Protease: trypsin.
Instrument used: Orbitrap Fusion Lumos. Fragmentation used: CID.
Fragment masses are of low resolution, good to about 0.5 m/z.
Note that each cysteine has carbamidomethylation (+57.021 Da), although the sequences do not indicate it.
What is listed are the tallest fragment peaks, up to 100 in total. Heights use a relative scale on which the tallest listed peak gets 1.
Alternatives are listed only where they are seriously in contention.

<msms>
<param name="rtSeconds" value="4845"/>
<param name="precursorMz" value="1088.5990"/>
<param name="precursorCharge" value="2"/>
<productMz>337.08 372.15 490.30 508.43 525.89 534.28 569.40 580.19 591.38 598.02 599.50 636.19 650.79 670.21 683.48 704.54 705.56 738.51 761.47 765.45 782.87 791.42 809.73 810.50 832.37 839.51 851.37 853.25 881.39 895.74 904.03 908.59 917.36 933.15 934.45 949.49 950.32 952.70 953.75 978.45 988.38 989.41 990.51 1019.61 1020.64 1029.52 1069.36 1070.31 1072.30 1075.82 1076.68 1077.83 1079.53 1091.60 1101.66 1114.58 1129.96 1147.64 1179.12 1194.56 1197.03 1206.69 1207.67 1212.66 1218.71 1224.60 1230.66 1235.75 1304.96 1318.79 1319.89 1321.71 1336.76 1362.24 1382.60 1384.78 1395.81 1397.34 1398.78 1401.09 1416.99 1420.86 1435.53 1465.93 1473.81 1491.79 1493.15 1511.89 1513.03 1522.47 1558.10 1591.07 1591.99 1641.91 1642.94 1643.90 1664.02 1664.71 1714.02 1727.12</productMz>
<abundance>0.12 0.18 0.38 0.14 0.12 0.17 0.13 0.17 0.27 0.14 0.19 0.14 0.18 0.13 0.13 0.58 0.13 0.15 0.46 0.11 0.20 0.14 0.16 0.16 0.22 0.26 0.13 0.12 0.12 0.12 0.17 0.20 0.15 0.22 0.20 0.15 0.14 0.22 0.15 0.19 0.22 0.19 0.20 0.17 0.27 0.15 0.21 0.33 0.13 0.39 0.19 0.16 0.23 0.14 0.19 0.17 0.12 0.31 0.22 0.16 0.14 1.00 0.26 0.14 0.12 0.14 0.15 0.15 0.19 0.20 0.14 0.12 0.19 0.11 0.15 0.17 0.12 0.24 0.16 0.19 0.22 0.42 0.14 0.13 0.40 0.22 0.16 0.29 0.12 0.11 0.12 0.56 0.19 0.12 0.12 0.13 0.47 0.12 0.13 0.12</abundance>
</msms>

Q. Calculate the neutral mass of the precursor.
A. 2175.183 Da, the result of (m/z minus 1.00728) times 2.

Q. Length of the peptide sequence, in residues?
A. Length: 21 residues.

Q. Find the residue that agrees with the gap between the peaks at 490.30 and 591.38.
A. The difference is 101.08, which corresponds to threonine (T), residue mass 101.05.

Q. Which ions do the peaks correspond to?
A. y11 at 1206.69 | y6 at 704.54 | y15 at 1591.07 | y7 at 761.47 | y13 at 1420.86 | y10 at 1075.82 | y4 at 490.30 | y5 at 591.38 | y11+i at 1207.67 | b9-H2O at 839.51 | precursor-H2O(2+) at 1079.53 | y14 at 1491.79 | b11 at 1101.66 | y15+i at 1591.99 | y10+i at 1076.68 | b14-NH3 at 1398.78 | b8-H2O at 738.51 | b6-NH3 at 569.40 | y6+i at 705.56

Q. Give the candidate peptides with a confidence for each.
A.
#1 LASNTVVATIMSNLGLTLAMR, probability 99%

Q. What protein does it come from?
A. Phosphoglucosamine mutase (glmM, U1F6J0), residues 278 to 298.

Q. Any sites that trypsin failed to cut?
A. No site was missed.

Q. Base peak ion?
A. Peak m/z 1206.69 -> y11: the last 11 residues (MSNLGLTLAMR), charge 1+.

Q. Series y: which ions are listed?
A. y4, y5, y6, y7, y10, y11, y13, y14 and y15.